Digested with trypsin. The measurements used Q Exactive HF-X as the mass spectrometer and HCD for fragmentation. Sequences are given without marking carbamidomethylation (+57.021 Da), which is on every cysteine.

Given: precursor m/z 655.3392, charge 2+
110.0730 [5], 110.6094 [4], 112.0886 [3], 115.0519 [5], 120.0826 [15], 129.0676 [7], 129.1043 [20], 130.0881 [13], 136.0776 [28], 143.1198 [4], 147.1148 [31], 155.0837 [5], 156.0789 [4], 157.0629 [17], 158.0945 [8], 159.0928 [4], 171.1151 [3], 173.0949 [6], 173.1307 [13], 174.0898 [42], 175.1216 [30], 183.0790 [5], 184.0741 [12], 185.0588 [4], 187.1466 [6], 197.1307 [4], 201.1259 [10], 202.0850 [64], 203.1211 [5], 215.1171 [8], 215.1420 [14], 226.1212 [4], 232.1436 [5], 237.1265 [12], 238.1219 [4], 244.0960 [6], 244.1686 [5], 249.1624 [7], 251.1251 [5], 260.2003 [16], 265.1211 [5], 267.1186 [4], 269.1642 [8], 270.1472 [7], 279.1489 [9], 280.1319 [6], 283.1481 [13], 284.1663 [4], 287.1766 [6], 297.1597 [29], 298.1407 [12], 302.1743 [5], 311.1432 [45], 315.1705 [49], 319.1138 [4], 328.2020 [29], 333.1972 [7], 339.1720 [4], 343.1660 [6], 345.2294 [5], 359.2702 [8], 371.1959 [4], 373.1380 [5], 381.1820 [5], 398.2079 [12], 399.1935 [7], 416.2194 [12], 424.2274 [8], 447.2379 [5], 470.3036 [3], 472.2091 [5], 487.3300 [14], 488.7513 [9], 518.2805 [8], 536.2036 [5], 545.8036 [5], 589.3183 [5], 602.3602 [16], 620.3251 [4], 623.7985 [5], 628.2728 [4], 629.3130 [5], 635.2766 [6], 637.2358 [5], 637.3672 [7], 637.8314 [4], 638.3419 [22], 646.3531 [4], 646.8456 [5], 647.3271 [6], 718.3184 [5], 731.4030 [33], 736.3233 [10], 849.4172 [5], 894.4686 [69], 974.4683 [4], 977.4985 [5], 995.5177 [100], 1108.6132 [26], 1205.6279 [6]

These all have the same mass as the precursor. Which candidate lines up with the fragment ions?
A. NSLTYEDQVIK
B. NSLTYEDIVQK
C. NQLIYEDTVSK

Best fit: A

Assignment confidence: probable, 90%
Ions assigned:
mz,ion
147.1148,y1
260.2003,y2
359.2702,y3
487.3300,y4
602.3602,y5
731.4030,y6
894.4686,y7
995.5177,y8
1108.6132,y9
202.0850,b2
315.1705,b3
416.2194,b4
129.1043,y1-H2O
130.0881,y1-NH3
470.3036,y4-NH3
977.4985,y8-H2O
545.8036,y9-H2O 2+
589.3183,y10-H2O 2+
184.0741,b2-H2O
185.0588,b2-NH3
297.1597,b3-H2O
298.1407,b3-NH3
398.2079,b4-H2O
399.1935,b4-NH3
174.0898,a2
287.1766,a3
173.1307,int. SL-CO
187.1466,int. LT-CO
197.1307,int. LT-H2O
201.1259,int. SL
215.1420,int. LT
237.1265,int. TY-CO
244.0960,int. DQ
265.1211,int. TY
284.1663,int. SLT-H2O
302.1743,int. SLT
343.1660,int. DQV
373.1380,int. EDQ
472.2091,int. EDQV
536.2036,int. YEDQ
136.0776,Imm-Y